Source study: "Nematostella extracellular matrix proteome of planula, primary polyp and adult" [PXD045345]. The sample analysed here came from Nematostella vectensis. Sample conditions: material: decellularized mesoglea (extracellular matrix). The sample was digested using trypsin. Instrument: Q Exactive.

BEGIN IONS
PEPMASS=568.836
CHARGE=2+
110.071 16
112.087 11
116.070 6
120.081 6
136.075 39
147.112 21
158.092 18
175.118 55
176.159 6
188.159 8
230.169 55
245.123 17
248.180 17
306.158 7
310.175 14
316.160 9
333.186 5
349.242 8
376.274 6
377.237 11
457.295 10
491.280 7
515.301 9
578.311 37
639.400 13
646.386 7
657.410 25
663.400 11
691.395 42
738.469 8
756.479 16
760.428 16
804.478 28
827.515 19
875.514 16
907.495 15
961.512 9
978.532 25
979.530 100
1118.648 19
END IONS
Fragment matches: Imm-R-NH3 112.087 | Imm-F 120.081 | y(1)-NH3 158.092 | y(1) 175.118 | intact tag 230.169 | y(2)-NH3 245.123 | y(3)-NH3 316.160 | y(3) 333.186 | a(1) 349.242 | b(1) 377.237 | b(2) 491.280 | b(3) 578.311 | y(6) 646.386 | a(4) 663.400 | b(4) 691.395 | y(7) 760.428 | b(5) 804.478 | b(6) 875.514
Proposed peptide: (+229.16)-FNSILASR (confident)
Calculated monoisotopic mass: 1135.6552 Da; Share of listed intensity explained: 47%; Cleavages seen: 7 of 7; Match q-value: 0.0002; Protein: Annexin (NEMVEDRAFT_v1g134949, A7SW86)